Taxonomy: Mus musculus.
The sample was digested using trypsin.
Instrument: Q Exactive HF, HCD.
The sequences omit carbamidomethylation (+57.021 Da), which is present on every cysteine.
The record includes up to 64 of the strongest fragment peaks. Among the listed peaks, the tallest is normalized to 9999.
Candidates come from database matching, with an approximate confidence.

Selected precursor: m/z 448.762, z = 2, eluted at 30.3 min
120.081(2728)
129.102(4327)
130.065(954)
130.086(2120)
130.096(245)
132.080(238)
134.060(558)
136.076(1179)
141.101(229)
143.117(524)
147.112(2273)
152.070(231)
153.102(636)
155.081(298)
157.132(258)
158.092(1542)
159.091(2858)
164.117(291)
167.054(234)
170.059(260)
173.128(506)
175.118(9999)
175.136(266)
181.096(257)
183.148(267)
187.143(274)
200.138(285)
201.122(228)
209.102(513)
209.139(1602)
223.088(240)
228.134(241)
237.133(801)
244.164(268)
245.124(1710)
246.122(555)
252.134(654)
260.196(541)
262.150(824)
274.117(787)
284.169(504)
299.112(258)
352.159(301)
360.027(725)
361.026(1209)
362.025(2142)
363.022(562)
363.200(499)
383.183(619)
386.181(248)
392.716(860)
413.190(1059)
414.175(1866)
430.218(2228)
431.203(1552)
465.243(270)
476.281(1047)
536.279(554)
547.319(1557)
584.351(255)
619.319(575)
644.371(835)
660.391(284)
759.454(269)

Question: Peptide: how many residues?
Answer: Length: 8 residues.

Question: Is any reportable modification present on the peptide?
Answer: Modifications to report: none.

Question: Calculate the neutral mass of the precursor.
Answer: The calculation (m/z − 1.00728) × 2 returns 895.509 Da.

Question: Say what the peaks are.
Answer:
147.112,y1
260.196,y2
660.391,y6
759.454,y7
237.133,b2
352.159,b3
465.243,b4
536.279,b5
129.102,y1-H2O
130.086,y1-NH3
619.319,b6-H2O
209.139,a2

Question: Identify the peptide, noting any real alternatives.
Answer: HVDLATLK
How sure: 0.99

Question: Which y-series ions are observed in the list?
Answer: y1, y2, y6 and y7.

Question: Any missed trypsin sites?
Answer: Missed sites: 0.

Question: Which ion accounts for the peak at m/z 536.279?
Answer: m/z 536.279 = b5; the first 5 residues (HVDLA), charge 1+.

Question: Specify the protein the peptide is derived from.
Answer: V-type proton ATPase subunit S1 (Atp6ap1, Q9R1Q9), residues 152 to 159.